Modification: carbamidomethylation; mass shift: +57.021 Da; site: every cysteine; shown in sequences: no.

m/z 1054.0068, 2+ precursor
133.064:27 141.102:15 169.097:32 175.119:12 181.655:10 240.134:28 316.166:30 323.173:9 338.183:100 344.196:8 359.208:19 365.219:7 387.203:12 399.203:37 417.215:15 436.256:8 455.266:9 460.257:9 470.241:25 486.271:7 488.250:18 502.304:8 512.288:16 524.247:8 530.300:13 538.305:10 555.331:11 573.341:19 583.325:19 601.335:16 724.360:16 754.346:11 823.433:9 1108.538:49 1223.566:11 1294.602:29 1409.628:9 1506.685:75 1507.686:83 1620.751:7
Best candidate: APAFTLPDADGNNVSLADYR
Probability correct: 99%
Other contenders: nothing close
Calculated mass: 2106.0018 Da
Explained intensity: 78%
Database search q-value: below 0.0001
Species: Mycobacterium tuberculosis
Residues the ladder does not order: A1-P2, G11-N13, S15-L16, A17-D18
Identified fragments:
m/z 175.119: y1
m/z 338.183: y2
m/z 524.247: y4
m/z 724.360: y6
m/z 823.433: y7
m/z 1108.538: y10
m/z 1223.566: y11
m/z 1294.602: y12
m/z 1409.628: y13
m/z 1506.685: y14
m/z 169.097: b2
m/z 240.134: b3
m/z 387.203: b4
m/z 488.250: b5
m/z 601.335: b6
m/z 470.241: b5-H2O
m/z 583.325: b6-H2O
m/z 141.102: a2
m/z 359.208: a4
m/z 460.257: a5
m/z 573.341: a6
m/z 316.166: internal-PAF
m/z 417.215: internal-PAFT
m/z 530.300: internal-PAFTL
m/z 1507.686: y14 isotope

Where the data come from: Organism: Mycobacterium tuberculosis H37Rv. Enzymatic digestion was performed using trypsin. The mass spectrometer used for acquisition was Orbitrap Eclipse.